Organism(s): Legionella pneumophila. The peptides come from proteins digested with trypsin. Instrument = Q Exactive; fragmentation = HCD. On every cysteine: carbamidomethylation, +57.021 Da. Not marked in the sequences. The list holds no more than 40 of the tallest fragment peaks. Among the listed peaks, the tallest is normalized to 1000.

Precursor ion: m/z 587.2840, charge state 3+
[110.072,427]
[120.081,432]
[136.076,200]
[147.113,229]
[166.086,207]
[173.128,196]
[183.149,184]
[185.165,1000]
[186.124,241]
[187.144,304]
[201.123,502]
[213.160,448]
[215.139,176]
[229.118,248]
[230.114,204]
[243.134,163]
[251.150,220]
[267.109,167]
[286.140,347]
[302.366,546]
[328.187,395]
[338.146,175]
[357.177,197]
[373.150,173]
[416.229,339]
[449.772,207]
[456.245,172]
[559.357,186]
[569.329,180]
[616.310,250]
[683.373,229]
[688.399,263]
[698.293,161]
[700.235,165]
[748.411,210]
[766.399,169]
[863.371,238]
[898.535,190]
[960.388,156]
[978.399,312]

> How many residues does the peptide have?
Peptide length = 16 residues.

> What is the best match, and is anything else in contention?
VIDLGANVDSCAEHLF - 99%

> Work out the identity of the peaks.
a2	185.17
ID-CO internal	201.12
b2	213.16
imm F	120.08
imm H	110.07
b3	328.19
DLG internal	286.14
y3	416.23
y8	978.40
y5	616.31
ID internal	229.12
y7	863.37
b7	683.37
HL internal	251.15
y1	166.09
DLGA internal	357.18
b6	569.33
AEH internal	338.15
EH internal	267.11
y8-H2O	960.39